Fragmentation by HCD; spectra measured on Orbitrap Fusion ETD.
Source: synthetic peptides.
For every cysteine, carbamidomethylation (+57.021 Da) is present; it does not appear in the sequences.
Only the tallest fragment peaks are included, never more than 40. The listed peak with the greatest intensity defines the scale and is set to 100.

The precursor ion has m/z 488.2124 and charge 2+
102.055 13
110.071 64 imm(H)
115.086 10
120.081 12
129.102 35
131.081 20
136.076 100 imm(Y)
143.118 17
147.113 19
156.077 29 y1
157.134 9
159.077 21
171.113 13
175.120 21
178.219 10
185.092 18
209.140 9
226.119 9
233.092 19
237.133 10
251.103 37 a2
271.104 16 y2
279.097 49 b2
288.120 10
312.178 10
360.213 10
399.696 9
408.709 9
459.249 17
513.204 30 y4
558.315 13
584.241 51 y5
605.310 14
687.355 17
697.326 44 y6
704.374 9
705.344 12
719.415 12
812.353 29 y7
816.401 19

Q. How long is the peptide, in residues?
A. Peptide length = 8 residues.

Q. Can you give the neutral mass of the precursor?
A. 974.410 Da, where the mass equals 2 times (m/z − 1.00728).

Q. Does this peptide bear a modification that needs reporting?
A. No, none to report.

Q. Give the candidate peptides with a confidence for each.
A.
1. YDLANQDH [99%]

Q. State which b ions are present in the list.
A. b2.

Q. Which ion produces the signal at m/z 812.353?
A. m/z 812.353: y7, the last 7 residues (DLANQDH), charge 1+.

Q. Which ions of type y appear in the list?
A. y1, y2, y4, y5, y6 and y7.